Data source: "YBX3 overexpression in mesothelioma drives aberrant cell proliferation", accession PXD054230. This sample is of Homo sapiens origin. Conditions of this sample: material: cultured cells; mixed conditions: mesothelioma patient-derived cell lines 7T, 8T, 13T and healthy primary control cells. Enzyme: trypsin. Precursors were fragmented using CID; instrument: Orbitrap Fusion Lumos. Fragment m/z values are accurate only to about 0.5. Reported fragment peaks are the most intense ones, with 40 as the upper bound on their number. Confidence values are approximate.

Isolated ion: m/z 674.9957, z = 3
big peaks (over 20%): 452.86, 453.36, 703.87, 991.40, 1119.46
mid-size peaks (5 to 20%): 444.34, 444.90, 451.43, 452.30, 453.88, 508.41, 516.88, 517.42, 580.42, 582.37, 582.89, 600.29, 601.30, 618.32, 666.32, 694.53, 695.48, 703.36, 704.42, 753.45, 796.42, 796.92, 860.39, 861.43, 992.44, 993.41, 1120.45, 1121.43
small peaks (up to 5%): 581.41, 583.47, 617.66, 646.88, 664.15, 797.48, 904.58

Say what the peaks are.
{"y1 +K(tmtpro)": 451.43, "y2 +E": 580.42, "y3 +N": 694.53, "y5 +PL": 904.58, "y5^2": 452.86, "y6^2 +Q": 516.88, "y7^2 +M": 582.37, "y9^2 +NQ": 703.87, "y11^2 +SV": 796.92, "b5": 618.32, "b7 +NQ": 860.39, "b8 +M": 991.40, "b9 +Q": 1119.46, "y1+i": 452.30, "y2+i": 581.41, "y3+i": 695.48}

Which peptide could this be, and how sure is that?
(ac)-MEESVNQMQPLNEK(tmtpro) (99%)

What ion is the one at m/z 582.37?
Assignment for m/z 582.37: y7^2, i.e. the last 7 residues (MQPLNEK), charge 2+.

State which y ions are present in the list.
y1, y2, y3, y5, y6, y7, y9 and y11.

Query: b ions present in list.
b5, b7, b8 and b9.